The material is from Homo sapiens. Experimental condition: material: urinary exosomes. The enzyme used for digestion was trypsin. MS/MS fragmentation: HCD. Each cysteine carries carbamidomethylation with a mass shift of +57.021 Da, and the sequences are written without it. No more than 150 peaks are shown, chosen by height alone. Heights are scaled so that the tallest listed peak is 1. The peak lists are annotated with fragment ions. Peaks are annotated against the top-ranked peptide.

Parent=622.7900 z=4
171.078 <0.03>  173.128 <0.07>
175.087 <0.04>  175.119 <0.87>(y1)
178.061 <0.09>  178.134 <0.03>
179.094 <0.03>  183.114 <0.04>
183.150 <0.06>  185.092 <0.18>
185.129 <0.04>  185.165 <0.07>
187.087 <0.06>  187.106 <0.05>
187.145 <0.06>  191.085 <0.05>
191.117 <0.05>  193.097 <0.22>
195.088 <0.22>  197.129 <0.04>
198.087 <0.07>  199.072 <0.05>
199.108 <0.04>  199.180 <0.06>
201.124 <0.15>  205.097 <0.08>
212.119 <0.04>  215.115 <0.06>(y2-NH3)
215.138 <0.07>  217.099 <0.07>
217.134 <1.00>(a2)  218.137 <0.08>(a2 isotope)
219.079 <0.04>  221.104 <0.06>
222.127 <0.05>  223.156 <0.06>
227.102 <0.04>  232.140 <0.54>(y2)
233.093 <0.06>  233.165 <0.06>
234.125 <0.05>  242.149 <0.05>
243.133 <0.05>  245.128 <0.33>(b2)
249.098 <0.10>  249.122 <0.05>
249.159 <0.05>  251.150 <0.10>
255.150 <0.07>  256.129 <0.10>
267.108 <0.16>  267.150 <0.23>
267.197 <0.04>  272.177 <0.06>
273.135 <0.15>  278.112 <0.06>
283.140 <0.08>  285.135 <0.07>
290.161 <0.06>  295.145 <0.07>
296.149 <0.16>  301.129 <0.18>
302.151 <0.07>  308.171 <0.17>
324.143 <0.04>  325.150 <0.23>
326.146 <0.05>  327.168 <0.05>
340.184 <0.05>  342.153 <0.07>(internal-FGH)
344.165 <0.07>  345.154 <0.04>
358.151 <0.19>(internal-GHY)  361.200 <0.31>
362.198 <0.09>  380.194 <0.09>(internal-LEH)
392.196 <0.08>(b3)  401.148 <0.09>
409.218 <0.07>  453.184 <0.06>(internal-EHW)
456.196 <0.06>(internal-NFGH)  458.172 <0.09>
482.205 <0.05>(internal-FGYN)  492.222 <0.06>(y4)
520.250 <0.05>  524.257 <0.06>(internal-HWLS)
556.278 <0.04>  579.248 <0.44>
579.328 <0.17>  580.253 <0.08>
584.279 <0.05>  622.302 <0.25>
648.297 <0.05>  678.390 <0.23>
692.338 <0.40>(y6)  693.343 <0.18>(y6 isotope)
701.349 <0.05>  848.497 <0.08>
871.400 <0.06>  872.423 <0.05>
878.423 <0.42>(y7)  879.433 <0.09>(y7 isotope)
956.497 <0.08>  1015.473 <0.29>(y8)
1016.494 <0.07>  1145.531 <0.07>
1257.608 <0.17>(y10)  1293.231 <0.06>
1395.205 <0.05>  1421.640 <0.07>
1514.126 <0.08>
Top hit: PFFGYNFGHYLEHWLSMEGR selected as M+1 (0.90)
PTMs: none | Molecular formula: C119H155N29O29S | Backbone bonds with an ion: 9 of 19 | From protein: Phosphoenolpyruvate carboxykinase [GTP], mitochondrial (PCK2, Q16822) | Protein positions: 502-521 | Taxon: Homo sapiens